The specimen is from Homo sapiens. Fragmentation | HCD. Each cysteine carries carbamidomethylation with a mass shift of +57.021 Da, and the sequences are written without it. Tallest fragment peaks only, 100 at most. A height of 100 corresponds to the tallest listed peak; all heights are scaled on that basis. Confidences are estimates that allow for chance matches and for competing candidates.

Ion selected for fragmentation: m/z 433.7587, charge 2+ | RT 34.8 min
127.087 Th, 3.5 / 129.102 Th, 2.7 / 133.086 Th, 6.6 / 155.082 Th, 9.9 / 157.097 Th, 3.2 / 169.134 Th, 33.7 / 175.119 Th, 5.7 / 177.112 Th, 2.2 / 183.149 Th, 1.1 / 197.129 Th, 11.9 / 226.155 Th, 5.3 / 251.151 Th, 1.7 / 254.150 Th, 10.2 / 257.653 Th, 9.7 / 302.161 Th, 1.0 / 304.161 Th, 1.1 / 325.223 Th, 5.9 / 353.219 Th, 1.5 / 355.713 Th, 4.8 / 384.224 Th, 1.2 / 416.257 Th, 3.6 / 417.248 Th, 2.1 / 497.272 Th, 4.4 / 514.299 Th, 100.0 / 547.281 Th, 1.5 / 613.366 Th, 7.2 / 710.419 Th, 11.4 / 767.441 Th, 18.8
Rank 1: VGPVPLER [99%]
Modified residues: none
Formula: C39H67N11O11
Error: +0.8 ppm
Protein match: Cleavage stimulation factor subunit 2 tau variant (CSTF2T, Q9H0L4)
Matched peaks: 127.087 is internal GP-CO, 129.102 is a2, 155.082 is internal GP, 157.097 is b2, 169.134 is internal PV-CO, 175.119 is y1, 197.129 is internal PV, 226.155 is a3, 254.150 is b3, 257.653 is y4^2, 304.161 is y2, 325.223 is a4, 353.219 is b4, 355.713 is y6^2, 384.224 is y7^2, 417.248 is y3, 497.272 is y4-NH3, 514.299 is y4, 613.366 is y5, 710.419 is y6, 767.441 is y7